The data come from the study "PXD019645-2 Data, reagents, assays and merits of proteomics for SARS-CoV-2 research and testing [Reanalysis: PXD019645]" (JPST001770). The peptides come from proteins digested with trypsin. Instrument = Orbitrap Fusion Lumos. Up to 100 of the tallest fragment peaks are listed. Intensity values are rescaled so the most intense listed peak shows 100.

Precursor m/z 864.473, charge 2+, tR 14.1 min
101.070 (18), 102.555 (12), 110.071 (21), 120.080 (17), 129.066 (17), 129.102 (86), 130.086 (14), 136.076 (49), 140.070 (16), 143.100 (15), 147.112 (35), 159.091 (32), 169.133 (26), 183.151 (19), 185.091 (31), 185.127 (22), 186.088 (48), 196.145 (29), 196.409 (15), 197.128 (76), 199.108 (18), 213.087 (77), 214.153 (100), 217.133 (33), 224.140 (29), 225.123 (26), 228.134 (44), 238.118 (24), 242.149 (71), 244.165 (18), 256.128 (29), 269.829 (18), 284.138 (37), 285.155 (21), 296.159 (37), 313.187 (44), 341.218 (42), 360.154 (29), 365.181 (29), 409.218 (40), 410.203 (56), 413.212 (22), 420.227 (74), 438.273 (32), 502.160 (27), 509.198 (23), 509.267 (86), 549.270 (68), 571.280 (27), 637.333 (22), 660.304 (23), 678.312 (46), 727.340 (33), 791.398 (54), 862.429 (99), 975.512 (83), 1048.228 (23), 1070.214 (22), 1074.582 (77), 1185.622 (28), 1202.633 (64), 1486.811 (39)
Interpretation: QLANVQVLALEEC[+57.0215]LK
Confidence: almost certain, 99%
PTMs: carbamidomethylation on C13
Molecular formula: C75H130N20O24S
Theoretical neutral mass: 1726.9288 Da
Explained intensity: 64%
Bonds covered: 11 of 14
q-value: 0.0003
Ion assignments: a2 (214.153) | y7 (862.429) | b5-NH3 (509.267) | y1-H2O (129.102) | y8 (975.512) | y9 (1074.582) | y3 (420.227) | b2 (242.149) | y4 (549.270) | y10 (1202.633) | b4-NH3 (410.203) | y6 (791.398) | AN internal (186.088) | y5 (678.312) | VQ internal (228.134) | b3 (313.187) | QVL internal (341.218) | b4-H2O (409.218) | y13 (1486.811) | b3-NH3 (296.159) | y1 (147.112) | b2-H2O (224.140) | y10-NH3 (1185.622) | b2-NH3 (225.123) | y5-H2O (660.304) | LA internal (185.127) | ANVQ internal (413.212) | b6-NH3 (637.333) | ANV internal (285.155) | a1 (101.070) | y1-NH3 (130.086)